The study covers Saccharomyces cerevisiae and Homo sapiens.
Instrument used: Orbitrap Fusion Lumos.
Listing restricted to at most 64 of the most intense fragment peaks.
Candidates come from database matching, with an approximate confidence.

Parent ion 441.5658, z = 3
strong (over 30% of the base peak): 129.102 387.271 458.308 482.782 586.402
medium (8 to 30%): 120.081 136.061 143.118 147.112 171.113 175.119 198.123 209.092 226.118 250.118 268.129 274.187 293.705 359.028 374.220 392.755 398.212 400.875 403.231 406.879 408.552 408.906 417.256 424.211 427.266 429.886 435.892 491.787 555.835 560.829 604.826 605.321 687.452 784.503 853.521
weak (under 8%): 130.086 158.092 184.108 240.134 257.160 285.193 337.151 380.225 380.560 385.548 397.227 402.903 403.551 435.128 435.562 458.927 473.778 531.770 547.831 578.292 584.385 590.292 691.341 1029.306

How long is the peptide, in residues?
Residue count: 11.

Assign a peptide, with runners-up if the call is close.
NKES(ph)PTKAIVR (confidence 99%)

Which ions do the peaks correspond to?
158.092 is y1-NH3; 175.119 is y1; 226.118 is b2-NH3; 257.160 is y2-NH3; 274.187 is y2; 285.193 is y5-NH3(2+); 293.705 is y5(2+); 387.271 is y3; 392.755 is y7(2+); 403.551 is y10(3+); 408.906 is parent-H3PO4(3+); 427.266 is y8-H3PO4(2+); 435.562 is parent-H2O(3+); 435.892 is parent-NH3(3+); 458.308 is y4; 491.787 is y9-H3PO4(2+); 531.770 is y9-H2O(2+); 555.835 is y10-H3PO4(2+); 586.402 is y5; 604.826 is y10(2+); 605.321 is y10(2+) isotope; 687.452 is y6; 784.503 is y7; 853.521 is y8-H3PO4